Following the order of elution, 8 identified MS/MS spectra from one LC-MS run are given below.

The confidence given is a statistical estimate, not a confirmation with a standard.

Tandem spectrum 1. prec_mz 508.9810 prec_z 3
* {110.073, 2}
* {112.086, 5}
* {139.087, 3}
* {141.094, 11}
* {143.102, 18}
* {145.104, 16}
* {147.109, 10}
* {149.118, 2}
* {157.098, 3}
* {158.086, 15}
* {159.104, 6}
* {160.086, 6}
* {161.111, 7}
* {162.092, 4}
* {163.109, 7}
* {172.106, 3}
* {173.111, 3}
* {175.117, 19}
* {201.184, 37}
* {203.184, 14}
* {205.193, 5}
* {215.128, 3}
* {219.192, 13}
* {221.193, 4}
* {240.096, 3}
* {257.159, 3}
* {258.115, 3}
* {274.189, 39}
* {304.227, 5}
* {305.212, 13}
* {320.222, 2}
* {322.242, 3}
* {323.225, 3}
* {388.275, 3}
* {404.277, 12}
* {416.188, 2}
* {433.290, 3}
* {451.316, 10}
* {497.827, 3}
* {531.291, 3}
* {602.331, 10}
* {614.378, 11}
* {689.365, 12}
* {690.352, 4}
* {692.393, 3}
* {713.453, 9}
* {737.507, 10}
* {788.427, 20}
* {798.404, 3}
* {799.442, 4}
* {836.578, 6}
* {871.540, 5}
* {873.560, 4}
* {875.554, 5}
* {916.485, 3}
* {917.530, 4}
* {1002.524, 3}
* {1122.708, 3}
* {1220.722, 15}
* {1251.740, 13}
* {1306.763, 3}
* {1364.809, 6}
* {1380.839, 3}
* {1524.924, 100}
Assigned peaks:
175.117  y1
274.189  y2
531.291  y4
602.331  y5
689.365  y6
788.427  y7
737.507  b1
836.578  b2
497.827  b4 2+
1122.708  b5
1251.740  b6
257.159  y2-NH3
1524.924  parent
112.086  R-NH3 immonium
305.212  intact tag
Putative peptide: (itraq8)-K(itraq8)VSAQEVR
Certainty: 99%
Runners-up: nothing close
Protein's organism: Homo sapiens
Stretches of unproven order: none

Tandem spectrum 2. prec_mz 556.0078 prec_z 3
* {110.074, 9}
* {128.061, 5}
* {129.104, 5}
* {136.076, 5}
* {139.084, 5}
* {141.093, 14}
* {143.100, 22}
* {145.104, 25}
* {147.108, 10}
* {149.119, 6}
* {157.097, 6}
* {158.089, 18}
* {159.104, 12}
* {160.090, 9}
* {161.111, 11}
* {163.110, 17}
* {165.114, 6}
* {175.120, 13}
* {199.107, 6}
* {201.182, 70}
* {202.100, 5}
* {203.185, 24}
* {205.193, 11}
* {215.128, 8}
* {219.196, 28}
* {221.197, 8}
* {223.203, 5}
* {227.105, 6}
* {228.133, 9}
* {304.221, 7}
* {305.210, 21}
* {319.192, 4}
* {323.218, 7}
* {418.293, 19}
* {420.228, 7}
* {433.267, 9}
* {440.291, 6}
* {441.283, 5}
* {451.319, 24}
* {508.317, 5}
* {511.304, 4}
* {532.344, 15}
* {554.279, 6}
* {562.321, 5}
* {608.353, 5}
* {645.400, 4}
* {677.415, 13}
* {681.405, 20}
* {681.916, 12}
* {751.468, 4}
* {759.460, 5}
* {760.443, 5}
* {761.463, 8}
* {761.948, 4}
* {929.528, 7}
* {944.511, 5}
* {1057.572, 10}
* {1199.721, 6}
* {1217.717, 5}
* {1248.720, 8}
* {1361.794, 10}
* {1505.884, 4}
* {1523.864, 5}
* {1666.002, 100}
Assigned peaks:
451.319  y1
677.415  y3
511.304  y6 2+
1248.720  y8
418.293  b1
532.344  b2
608.353  b8 2+
1666.002  parent
Putative peptide: (itraq8)-LNLSTRPEK(itraq8)
Certainty: 90%
Runners-up: nothing close
Protein's organism: Homo sapiens
Stretches of unproven order: S4-R6, P7-E8

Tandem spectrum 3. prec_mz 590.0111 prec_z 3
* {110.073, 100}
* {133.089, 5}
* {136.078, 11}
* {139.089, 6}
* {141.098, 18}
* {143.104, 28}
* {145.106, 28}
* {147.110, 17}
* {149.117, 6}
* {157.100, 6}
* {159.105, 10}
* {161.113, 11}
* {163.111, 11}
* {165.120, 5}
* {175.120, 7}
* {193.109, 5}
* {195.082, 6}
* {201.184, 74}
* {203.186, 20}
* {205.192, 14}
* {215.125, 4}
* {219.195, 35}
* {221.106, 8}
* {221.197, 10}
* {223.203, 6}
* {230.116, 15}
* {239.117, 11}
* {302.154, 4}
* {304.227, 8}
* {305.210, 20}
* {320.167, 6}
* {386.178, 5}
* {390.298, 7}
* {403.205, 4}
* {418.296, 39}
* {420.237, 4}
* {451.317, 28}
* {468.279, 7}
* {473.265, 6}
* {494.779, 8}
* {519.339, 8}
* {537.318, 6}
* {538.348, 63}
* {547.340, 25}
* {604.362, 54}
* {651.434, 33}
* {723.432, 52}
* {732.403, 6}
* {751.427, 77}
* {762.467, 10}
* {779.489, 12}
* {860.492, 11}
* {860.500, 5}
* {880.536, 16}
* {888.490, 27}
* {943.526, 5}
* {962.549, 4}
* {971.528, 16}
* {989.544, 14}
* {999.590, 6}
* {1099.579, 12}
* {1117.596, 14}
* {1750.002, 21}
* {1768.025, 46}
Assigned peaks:
451.317  y1
538.348  y2
651.434  y3
779.489  y4
880.536  y5
418.296  b1
547.340  b2
604.362  b3
751.427  b4
888.490  b5
989.544  b6
1117.596  b7
762.467  y4-NH3
999.590  y6-H2O
971.528  b6-H2O
1099.579  b7-H2O
390.298  a1
519.339  a2
723.432  a4
860.492  a5
1768.025  parent
386.178  int FHT
110.073  H immonium
305.210  intact tag
Putative peptide: (itraq8)-LEGFHTQISK(itraq8)
Certainty: 99%
Runners-up: nothing close
Protein's organism: Homo sapiens
Stretches of unproven order: none

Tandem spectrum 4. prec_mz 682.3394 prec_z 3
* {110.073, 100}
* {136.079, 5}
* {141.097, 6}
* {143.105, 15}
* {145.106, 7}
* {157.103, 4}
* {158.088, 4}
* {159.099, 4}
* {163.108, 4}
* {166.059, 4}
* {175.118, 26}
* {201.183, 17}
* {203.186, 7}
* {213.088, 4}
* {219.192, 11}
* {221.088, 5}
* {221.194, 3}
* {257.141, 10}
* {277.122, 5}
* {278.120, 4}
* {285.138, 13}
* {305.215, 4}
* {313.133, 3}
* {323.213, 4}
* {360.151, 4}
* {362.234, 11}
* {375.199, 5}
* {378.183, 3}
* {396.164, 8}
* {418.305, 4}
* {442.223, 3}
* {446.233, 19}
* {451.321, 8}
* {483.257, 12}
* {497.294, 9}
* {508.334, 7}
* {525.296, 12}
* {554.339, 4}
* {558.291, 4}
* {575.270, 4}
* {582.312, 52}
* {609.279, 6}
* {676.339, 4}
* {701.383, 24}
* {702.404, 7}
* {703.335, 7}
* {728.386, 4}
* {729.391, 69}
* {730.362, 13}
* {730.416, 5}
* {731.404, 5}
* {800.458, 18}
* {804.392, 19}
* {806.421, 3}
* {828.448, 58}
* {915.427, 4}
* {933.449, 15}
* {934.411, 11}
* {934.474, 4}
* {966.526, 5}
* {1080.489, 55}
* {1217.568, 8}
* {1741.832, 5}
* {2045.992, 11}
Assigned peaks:
175.118  y1
375.199  y3
446.233  y4
575.270  y5
703.335  y6
804.392  y7
1080.489  y9
1217.568  y10
609.279  y10 2+
362.234  b1
525.296  b2
582.312  b3
729.391  b4
828.448  b5
483.257  b6 2+
1741.832  b13
915.427  y8-H2O
497.294  a2
800.458  a5
676.339  parent-H2O 3+
110.073  H immonium
136.079  Y immonium
Putative peptide: (itraq8)-GYGFVHFETQEAAER
Certainty: 99%
Runners-up: nothing close
Protein's organism: Homo sapiens
Stretches of unproven order: F7-E8

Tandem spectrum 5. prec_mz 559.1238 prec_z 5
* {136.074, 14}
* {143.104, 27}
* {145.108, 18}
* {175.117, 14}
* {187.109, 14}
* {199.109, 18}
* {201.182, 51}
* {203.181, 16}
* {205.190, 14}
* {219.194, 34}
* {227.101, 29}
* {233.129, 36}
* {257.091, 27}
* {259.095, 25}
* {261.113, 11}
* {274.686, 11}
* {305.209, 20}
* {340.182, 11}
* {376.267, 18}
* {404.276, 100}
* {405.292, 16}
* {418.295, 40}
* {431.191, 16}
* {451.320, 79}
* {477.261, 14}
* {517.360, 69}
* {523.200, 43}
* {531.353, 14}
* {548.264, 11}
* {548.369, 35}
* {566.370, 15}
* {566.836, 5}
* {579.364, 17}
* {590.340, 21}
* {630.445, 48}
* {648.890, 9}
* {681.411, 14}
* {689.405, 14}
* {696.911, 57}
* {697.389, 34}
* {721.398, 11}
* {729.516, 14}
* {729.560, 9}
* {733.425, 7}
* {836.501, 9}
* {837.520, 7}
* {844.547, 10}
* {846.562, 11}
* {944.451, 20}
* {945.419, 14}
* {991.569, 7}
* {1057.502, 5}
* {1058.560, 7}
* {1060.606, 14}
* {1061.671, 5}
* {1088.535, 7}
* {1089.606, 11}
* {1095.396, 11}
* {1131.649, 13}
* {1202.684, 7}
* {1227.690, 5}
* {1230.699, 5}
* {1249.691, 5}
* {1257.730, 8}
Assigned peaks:
451.320  y1
566.836  y7 2+
696.911  y9 2+
721.398  y16 3+
404.276  b1
517.360  b2
630.445  b3
729.516  b4
1060.606  b7
340.182  int PEL
548.264  int PYMR
136.074  Y immonium
305.209  intact tag
Putative peptide: (itraq8)-VLIVSEDPELPYMRPPLSK(itraq8)
Certainty: 90%
Runners-up: nothing close
Protein's organism: Homo sapiens
Stretches of unproven order: S5-D7, P8-L10, P11-Y12, M13-S18

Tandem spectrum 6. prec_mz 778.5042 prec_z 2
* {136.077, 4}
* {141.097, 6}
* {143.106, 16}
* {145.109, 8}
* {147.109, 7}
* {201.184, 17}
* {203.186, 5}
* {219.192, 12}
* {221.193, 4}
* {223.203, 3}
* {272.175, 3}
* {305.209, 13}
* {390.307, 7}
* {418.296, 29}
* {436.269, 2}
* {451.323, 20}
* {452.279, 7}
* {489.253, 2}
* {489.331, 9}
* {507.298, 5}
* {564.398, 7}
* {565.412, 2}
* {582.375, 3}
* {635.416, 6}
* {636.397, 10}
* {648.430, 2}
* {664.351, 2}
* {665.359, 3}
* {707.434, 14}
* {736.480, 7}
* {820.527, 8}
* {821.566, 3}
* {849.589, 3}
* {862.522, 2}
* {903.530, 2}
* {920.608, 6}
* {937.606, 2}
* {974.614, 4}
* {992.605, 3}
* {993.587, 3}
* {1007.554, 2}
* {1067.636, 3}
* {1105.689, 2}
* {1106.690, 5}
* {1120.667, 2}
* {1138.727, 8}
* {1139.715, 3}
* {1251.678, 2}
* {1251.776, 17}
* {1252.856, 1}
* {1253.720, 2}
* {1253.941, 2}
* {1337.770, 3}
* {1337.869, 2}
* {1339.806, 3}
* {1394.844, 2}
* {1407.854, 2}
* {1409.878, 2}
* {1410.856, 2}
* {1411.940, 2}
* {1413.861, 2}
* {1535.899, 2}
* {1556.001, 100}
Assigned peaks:
451.323  y1
564.398  y2
736.480  y4
920.608  y6
1138.727  y8
418.296  b1
489.331  b2
636.397  b3
707.434  b4
820.527  b5
992.605  b7
1105.689  b8
974.614  b7-H2O
390.307  a1
1556.001  parent
305.209  intact tag
Putative peptide: (itraq8)-IAFAITAIK(itraq8)
Certainty: 99%
Runners-up: nothing close
Protein's organism: Homo sapiens
Stretches of unproven order: T6-A7

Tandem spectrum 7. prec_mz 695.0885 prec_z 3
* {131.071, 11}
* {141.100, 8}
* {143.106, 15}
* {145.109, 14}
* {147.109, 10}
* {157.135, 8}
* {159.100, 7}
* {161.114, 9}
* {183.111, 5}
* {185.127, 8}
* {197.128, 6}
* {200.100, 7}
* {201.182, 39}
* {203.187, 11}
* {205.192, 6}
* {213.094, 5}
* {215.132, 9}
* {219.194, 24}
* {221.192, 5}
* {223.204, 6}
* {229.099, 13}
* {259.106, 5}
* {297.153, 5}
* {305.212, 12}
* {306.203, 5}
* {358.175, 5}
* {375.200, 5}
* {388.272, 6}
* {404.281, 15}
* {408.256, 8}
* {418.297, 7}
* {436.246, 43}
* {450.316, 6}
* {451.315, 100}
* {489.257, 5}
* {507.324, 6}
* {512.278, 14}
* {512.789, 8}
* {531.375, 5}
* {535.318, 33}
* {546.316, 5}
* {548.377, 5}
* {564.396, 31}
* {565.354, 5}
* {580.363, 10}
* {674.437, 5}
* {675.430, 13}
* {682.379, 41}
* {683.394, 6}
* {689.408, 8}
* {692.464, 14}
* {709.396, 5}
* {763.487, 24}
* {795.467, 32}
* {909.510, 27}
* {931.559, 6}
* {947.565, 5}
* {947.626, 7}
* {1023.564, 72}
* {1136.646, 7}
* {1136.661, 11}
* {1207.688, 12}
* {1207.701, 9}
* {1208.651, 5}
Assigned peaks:
451.315  y1
564.396  y2
692.464  y3
763.487  y4
947.626  y6
436.246  b1
535.318  b2
682.379  b3
795.467  b4
909.510  b5
1023.564  b6
1136.646  b7
1207.688  b8
675.430  y3-NH3
408.256  a1
507.324  a2
689.408  parent-NH3 3+
185.127  int IA
200.100  int AQ
375.200  int FIN
305.212  intact tag
Putative peptide: (itraq8)-MVFINNIALAQIK(itraq8)
Certainty: 99%
Runners-up: nothing close
Protein's organism: Homo sapiens
Stretches of unproven order: none

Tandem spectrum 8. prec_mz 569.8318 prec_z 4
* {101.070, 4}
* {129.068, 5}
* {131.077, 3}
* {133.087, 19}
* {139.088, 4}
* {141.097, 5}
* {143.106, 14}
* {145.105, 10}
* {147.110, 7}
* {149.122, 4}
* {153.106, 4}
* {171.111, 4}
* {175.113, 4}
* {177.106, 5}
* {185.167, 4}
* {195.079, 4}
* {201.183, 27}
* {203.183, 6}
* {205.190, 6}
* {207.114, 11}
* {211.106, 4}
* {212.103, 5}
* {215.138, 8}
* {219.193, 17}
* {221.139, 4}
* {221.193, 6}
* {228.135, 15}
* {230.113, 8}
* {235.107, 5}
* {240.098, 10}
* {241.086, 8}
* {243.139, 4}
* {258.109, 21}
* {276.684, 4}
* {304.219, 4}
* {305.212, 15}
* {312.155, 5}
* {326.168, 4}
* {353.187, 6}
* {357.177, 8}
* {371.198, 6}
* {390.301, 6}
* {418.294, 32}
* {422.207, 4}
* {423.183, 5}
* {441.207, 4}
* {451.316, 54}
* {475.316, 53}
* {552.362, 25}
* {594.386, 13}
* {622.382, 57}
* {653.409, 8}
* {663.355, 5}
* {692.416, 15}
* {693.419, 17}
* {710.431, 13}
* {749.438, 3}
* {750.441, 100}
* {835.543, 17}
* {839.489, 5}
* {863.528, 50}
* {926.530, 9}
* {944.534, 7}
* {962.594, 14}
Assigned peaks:
451.316  y1
552.362  y2
276.684  y2 2+
653.409  y3
710.431  y4
944.534  y6
418.294  b1
475.316  b2
622.382  b3
693.419  b4
750.441  b5
863.528  b6
962.594  b7
692.416  y4-H2O
839.489  y5-H2O
390.301  a1
594.386  a3
171.111  int GL
207.114  int SF-CO
228.135  int VQ
230.113  int QE-CO
235.107  int SF
240.098  int QE-H2O
258.109  int QE
357.177  int VQE
101.070  Q immonium
305.212  intact tag
Putative peptide: (itraq8)-LGFAGLVQEISFGTTK(itraq8)
Certainty: 99%
Runners-up: nothing close
Protein's organism: Homo sapiens
Stretches of unproven order: Q8-I10, S11-F12

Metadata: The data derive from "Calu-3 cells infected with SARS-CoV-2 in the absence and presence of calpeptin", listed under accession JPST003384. This sample is of Homo sapiens origin. The study examines how the proteome of the human lung adenocarcinoma cell line Calu-3 changes on SARS-CoV-2 infection. Infection was done with and without calpeptin, a cysteine protease inhibitor that acts on the viral protease Mpro and on host cathepsin L and calpain. Each sample was fractionated, apparently by cation exchange, and the fractions were analysed by LC-MS/MS. Sample details: strain: Calu-3; material: cells. Enzyme used for proteolysis: trypsin. MS instrument: TripleTOF 5600.